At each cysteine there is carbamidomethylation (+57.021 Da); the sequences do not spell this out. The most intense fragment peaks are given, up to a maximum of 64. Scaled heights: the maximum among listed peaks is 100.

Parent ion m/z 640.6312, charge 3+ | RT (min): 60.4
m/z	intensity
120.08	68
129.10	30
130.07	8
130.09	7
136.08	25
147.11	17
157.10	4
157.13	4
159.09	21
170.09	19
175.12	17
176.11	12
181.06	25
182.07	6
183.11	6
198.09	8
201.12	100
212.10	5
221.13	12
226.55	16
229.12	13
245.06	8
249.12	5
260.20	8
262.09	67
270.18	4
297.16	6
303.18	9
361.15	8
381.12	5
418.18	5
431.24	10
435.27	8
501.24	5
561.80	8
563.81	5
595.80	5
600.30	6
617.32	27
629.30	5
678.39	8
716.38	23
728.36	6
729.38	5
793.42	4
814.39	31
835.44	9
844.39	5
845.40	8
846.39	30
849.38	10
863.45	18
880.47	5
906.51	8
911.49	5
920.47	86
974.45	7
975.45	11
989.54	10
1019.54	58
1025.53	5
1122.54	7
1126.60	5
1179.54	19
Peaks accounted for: 175.12 y(1)+ +R, 435.27 y(3)+ +FI, 678.39 y(5)+ +KD, 793.42 y(6)+ +D, 906.51 y(7)+ +L, 595.80 y(9)++ +HM[+15.9949], 846.39 y(14)++, 229.12 b(2)+ +DL, 989.54 y(8)-CH4SO+, 1126.60 y(9)-CH4SO+, 563.81 y(9)-CH4SO++, 814.39 y(14)-CH4SO++, 201.12 a(2)+, 120.08 immonium F
Peptide matches:
* DLGDEEAHM[+15.9949]LDKDFIR: very likely
Precursor mass error: -0.7 ppm
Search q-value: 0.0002
Source protein: Lysine--tRNA ligase (lysS, H9UDF1)
Position in protein: 428-443
Neutral mass: 1918.872 Da
Looks chimeric with: NM[+15.9949]VGFVWQGAR (2+), giving 262.09 b(2)+, 303.18 y(3)+, 361.15 b(3)+, 418.18 b(4)+, 431.24 y(4)+, 617.32 y(5)+, 716.38 y(6)+, 863.45 y(7)+, 920.47 y(8)+, 1019.54 y(9)+

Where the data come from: Source species: Fervidobacterium pennivorans DSM 9078. Protease for the digest: trypsin. Data were collected on Orbitrap Exploris 480.